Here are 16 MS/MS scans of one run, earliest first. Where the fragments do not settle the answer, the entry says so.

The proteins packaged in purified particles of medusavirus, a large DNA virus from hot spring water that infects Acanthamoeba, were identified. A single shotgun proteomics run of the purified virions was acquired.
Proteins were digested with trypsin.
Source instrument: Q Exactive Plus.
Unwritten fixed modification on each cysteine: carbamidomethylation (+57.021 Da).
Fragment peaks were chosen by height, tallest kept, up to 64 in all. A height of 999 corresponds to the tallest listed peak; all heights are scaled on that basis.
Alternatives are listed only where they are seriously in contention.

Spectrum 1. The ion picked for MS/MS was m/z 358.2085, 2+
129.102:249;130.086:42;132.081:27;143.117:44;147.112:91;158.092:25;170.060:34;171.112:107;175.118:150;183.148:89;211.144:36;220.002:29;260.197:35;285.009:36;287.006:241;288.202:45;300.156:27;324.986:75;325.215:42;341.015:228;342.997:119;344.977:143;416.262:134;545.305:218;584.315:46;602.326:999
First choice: none found
Measured neutral mass: 714.402 Da

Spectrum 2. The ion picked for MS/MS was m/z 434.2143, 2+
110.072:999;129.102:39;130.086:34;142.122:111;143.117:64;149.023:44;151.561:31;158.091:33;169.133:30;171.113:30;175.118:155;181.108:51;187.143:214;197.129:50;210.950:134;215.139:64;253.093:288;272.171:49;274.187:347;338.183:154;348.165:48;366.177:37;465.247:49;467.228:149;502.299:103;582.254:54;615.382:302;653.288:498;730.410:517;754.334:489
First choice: ITADEYR
How sure: fairly high
Formula: C37H58N10O14
Backbone bonds with an ion: 6 of 6
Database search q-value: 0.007
Measured neutral mass: 866.414 Da
Peak identities:
* 158.091 = y(1)-NH3
* 175.118 = y(1)
* 187.143 = a(2)
* 197.129 = b(2)-H2O
* 215.139 = b(2)
* 338.183 = y(2)
* 467.228 = y(3)
* 582.254 = y(4)
* 653.288 = y(5)
* 754.334 = y(6)

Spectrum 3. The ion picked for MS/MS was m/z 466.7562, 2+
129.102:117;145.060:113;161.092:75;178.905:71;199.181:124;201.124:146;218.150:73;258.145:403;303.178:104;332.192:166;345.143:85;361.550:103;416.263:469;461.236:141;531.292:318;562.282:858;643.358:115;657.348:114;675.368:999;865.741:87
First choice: SGLLTENAK
How sure: high
Formula: C39H69N11O15
Backbone bonds with an ion: 6 of 8
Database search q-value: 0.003
Measured neutral mass: 931.498 Da
Peak identities:
* 129.102 = y(1)-H2O
* 145.060 = b(2)
* 201.124 = y(2)-NH3
* 218.150 = y(2)
* 258.145 = b(3)
* 332.192 = y(3)
* 345.143 = internal TEN
* 461.236 = y(4)
* 562.282 = y(5)
* 675.368 = y(6)

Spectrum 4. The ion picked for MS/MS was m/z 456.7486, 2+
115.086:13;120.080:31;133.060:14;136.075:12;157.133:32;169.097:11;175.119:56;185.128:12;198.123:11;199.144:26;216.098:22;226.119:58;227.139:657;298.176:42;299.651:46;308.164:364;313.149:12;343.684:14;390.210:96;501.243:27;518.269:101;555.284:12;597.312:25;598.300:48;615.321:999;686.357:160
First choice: unknown
Measured neutral mass: 911.483 Da

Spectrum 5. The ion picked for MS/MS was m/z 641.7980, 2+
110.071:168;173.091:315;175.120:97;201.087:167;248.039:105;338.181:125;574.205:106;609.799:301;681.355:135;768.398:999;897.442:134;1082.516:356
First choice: AEGQESTLEYR
How sure: fairly high
Formula: C53H83N15O22
Backbone bonds with an ion: 6 of 10
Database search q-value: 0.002
Measured neutral mass: 1281.581 Da
Peak identities:
* 173.091 = a(2)
* 175.120 = y(1)
* 201.087 = b(2)
* 338.181 = y(2)
* 681.355 = y(5)
* 768.398 = y(6)
* 897.442 = y(7)
* 1082.516 = y(9)

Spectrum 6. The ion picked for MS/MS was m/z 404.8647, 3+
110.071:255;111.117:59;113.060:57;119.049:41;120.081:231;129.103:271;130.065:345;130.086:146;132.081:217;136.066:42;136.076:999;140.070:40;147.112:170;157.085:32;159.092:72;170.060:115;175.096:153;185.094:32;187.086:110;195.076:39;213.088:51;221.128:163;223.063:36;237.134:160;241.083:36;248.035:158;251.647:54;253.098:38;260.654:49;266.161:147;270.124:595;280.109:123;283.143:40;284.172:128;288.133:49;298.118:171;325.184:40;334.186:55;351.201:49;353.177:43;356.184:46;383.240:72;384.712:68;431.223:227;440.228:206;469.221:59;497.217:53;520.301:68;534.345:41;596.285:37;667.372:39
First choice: EWETFHVHK
How sure: high
Formula: C57H77N15O15
Backbone bonds with an ion: 6 of 8
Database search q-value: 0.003
Measured neutral mass: 1211.572 Da
Peak identities:
* 110.071 = immonium H
* 120.081 = immonium F
* 129.103 = y(1)-H2O
* 130.086 = y(1)-NH3
* 147.112 = y(1)
* 159.092 = immonium W
* 260.654 = y(4)^2+
* 266.161 = y(2)-H2O
* 284.172 = y(2)
* 288.133 = a(2)
* 298.118 = b(2)-H2O
* 334.186 = y(5)^2+
* 383.240 = y(3)
* 384.712 = y(6)^2+
* 440.228 = y(7)-H2O^2+
* 520.301 = y(4)
* 667.372 = y(5)

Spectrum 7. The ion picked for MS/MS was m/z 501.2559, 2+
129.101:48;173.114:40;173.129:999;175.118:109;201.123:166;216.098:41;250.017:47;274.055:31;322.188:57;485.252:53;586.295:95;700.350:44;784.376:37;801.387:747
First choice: TVTNTYFR
How sure: high
Formula: C45H68N12O14
Backbone bonds with an ion: 6 of 7
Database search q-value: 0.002
Measured neutral mass: 1000.497 Da
Peak identities:
* 173.129 = a(2)
* 175.118 = y(1)
* 201.123 = b(2)
* 216.098 = internal TN
* 322.188 = y(2)
* 485.252 = y(3)
* 586.295 = y(4)
* 700.350 = y(5)
* 784.376 = y(6)-NH3
* 801.387 = y(6)

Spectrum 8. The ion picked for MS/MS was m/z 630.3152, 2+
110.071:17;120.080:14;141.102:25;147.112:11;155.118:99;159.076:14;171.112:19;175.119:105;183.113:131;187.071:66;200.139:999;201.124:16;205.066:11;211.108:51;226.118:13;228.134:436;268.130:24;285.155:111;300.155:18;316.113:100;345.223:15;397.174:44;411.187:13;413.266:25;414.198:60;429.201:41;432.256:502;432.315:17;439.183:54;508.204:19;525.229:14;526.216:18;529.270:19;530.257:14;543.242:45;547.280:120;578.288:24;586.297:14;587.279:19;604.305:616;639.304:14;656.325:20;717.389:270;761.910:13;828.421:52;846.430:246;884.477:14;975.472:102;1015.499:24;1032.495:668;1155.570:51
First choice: NLGEEINDLSR
How sure: medium
Measured neutral mass: 1258.616 Da
Peak identities:
* 159.076 = internal GE-CO
* 171.112 = internal LG
* 175.119 = y(1)
* 183.113 = internal LS-H2O
* 187.071 = internal GE
* 200.139 = a(2)
* 201.124 = internal LS
* 211.108 = b(2)-NH3
* 228.134 = b(2)
* 268.130 = b(3)-NH3
* 285.155 = b(3)
* 300.155 = internal LGE
* 316.113 = internal GEE
* 397.174 = b(4)-NH3
* 414.198 = b(4)
* 429.201 = internal LGEE
* 525.229 = b(5)-H2O
* 526.216 = b(5)-NH3
* 543.242 = b(5)
* 586.297 = y(5)-H2O
* 587.279 = y(5)-NH3
* 604.305 = y(5)
* 639.304 = b(6)-NH3
* 656.325 = b(6)
* 717.389 = y(6)
* 828.421 = y(7)-H2O
* 846.430 = y(7)
* 975.472 = y(8)
* 1032.495 = y(9)

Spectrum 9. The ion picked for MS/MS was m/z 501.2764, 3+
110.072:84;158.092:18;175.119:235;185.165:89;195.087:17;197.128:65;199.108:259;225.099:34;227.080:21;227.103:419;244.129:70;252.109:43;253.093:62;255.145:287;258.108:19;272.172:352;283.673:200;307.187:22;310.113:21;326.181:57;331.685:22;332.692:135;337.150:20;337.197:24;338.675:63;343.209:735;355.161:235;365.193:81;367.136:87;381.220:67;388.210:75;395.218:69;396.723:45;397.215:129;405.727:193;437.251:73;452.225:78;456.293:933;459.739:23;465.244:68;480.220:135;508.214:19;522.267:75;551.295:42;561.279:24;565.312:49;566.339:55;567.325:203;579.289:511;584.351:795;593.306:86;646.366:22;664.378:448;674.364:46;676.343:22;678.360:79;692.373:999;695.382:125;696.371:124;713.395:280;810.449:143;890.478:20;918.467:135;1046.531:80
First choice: KKYFYSTQLPAR
How sure: medium
Measured neutral mass: 1500.807 Da
Peak identities:
* 158.092 = y(1)-NH3
* 175.119 = y(1)
* 326.181 = y(3)-NH3
* 343.209 = y(3)
* 456.293 = y(4)
* 459.739 = b(7)^2+
* 567.325 = b(4)
* 584.351 = y(5)
* 678.360 = y(11)-H2O^2+
* 890.478 = a(7)
* 918.467 = b(7)
* 1046.531 = b(8)

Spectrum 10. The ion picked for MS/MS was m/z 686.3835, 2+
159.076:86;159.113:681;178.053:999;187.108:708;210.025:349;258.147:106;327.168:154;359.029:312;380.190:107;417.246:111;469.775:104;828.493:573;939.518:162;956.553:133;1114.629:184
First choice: SVASAQGQLIQAAK
How sure: fairly high
Formula: C58H102N18O20
Backbone bonds with an ion: 5 of 13
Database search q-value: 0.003
Measured neutral mass: 1370.752 Da
Peak identities:
* 159.076 = internal AS
* 159.113 = a(2)
* 187.108 = b(2)
* 258.147 = b(3)
* 327.168 = b(4)-H2O
* 417.246 = y(4)
* 828.493 = y(8)
* 939.518 = y(9)-NH3
* 956.553 = y(9)
* 1114.629 = y(11)

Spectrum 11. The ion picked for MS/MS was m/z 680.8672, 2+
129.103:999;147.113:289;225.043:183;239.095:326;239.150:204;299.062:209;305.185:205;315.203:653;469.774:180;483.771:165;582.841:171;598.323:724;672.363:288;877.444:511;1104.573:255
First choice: not identified
Measured neutral mass: 1359.720 Da

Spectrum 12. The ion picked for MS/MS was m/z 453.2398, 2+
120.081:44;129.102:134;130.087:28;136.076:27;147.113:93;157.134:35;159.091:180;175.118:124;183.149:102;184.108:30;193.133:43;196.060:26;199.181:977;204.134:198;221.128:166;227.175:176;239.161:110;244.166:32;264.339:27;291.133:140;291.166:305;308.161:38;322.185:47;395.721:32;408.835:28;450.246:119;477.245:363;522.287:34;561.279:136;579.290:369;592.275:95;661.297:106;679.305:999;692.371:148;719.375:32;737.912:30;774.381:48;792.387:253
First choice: LLSDWSGK
How sure: high
Formula: C41H64N10O13
Backbone bonds with an ion: 7 of 7
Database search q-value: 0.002
Measured neutral mass: 904.465 Da
Peak identities:
* 129.102 = y(1)-H2O
* 130.087 = y(1)-NH3
* 147.113 = y(1)
* 159.091 = immonium W
* 199.181 = a(2)
* 204.134 = y(2)
* 227.175 = b(2)
* 291.166 = y(3)
* 477.245 = y(4)
* 592.275 = y(5)
* 661.297 = y(6)-H2O
* 679.305 = y(6)
* 774.381 = y(7)-H2O
* 792.387 = y(7)

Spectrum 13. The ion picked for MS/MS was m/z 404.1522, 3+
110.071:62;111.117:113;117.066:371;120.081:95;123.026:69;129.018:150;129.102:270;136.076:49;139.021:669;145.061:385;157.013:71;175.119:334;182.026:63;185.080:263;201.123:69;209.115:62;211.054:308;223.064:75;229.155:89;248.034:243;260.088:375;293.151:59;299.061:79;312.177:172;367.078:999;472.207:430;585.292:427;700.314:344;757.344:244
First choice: no reliable match
Measured neutral mass: 1209.435 Da

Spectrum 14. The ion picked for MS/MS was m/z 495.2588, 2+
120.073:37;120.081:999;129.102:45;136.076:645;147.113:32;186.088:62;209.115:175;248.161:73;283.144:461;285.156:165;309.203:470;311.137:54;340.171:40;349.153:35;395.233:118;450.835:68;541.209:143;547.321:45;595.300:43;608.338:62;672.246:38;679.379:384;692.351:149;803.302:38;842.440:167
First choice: FYANVFTK
How sure: fairly high
Formula: C49H68N10O12
Backbone bonds with an ion: 6 of 7
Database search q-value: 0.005
Measured neutral mass: 988.503 Da
Peak identities:
* 120.081 = immonium F
* 129.102 = y(1)-H2O
* 136.076 = immonium Y
* 147.113 = y(1)
* 186.088 = internal AN
* 248.161 = y(2)
* 283.144 = a(2)
* 285.156 = internal ANV
* 311.137 = b(2)
* 349.153 = internal YAN
* 395.233 = y(3)
* 608.338 = y(5)
* 679.379 = y(6)
* 842.440 = y(7)

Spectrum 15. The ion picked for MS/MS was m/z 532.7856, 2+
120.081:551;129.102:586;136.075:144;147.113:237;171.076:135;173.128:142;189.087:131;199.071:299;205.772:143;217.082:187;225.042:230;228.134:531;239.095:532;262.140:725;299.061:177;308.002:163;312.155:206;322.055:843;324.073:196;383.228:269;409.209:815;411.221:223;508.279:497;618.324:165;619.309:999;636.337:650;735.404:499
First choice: ESLVQVFDK
How sure: high
Formula: C48H77N11O16
Backbone bonds with an ion: 7 of 8
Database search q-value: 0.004
Measured neutral mass: 1063.557 Da
Peak identities:
* 120.081 = immonium F
* 129.102 = y(1)-H2O
* 147.113 = y(1)
* 189.087 = a(2)
* 199.071 = b(2)-H2O
* 217.082 = b(2)
* 228.134 = internal VQ
* 262.140 = y(2)
* 312.155 = b(3)-H2O
* 409.209 = y(3)
* 411.221 = b(4)-H2O
* 508.279 = y(4)
* 618.324 = y(5)-H2O
* 619.309 = y(5)-NH3
* 636.337 = y(5)
* 735.404 = y(6)

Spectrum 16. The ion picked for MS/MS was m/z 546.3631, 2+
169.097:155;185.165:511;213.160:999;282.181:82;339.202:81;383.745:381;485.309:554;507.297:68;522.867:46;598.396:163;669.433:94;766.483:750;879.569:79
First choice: VLIKGRHIR
How sure: very low
Measured neutral mass: 1090.712 Da
Peak identities:
* 185.165 = a(2)
* 213.160 = b(2)
* 383.745 = y(6)^2+
* 766.483 = y(6)
* 879.569 = y(7)